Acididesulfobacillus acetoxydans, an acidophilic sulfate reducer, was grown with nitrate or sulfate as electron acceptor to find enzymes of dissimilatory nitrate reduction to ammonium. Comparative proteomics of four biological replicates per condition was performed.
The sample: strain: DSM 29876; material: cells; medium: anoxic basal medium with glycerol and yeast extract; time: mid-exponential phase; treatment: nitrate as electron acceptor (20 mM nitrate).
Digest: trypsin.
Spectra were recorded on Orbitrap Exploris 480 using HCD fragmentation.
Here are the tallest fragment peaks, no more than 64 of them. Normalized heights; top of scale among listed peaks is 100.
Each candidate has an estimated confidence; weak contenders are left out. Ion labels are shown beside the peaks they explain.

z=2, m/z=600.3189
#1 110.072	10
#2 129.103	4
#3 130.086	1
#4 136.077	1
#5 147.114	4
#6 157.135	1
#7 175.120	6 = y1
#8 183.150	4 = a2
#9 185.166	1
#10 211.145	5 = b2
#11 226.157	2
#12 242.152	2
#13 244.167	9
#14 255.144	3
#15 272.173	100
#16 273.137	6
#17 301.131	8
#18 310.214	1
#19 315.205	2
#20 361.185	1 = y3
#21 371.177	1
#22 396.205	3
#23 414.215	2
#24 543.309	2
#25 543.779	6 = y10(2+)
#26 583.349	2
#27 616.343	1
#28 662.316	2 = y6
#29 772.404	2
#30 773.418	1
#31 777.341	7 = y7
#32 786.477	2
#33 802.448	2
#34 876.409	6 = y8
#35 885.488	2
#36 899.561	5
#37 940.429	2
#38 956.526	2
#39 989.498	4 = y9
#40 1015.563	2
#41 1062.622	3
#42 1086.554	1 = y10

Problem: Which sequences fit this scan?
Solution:
1. LPLVDATEGER	99%
Probable co-eluting peptide: HYLLSSALAPK, charge 2, m/z 600.35; its peaks: 147.114 -> y1, 244.167 -> y2, 301.131 -> b2, 315.205 -> y3, 414.215 -> b3, 772.404 -> b7, 786.477 -> y8, 885.488 -> b8, 899.561 -> y9, 956.526 -> b9, 1062.622 -> y10